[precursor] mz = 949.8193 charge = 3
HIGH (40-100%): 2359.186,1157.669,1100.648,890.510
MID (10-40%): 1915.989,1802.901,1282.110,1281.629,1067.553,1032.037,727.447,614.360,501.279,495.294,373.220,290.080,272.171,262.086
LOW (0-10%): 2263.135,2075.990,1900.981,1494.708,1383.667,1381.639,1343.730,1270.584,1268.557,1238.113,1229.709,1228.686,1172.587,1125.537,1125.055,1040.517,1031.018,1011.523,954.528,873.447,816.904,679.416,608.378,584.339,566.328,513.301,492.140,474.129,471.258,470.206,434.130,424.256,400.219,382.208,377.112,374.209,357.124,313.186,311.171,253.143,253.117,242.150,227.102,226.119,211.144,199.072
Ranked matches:
- ASIGALALQEMTC[+57.0215]GTDAGPLYIIQTPR | firm
Modified residues: carbamidomethylation on C13 | Backbone bonds with an ion: 13 of 26 | From protein: Tudor domain-containing protein (NEMVEDRAFT_v1g246510, A7SP53) | Position in protein: 995-1021 | Organism: Nematostella vectensis | Order not fixed by the main ion series: A1-A5, L8-E10, M11-T15, D16-A17, P19-L20, P26-R27
Peaks accounted for:
1100.648,y9
890.510,y7
1157.669,y10
727.447,y6
614.360,y5
501.279,y4
373.220,y3
1067.553,b11-H2O
495.294,b6-H2O
272.171,y2
262.086,internal-TC[+57.0215]
211.144,internal-PL
584.339,b7
679.416,b8-H2O
566.328,b7-H2O
400.219,b5
382.208,b5-H2O
1343.730,y12
311.171,b4-H2O
313.186,internal-ALQ
226.119,internal-AGP
374.209,internal-PLY
513.301,b6
954.528,b10
242.150,internal-LQ

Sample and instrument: The sample under study is from Nematostella vectensis. Digested with trypsin. Spectrometer: Q Exactive. Charge deconvolution was applied to those fragments whose charge was readable.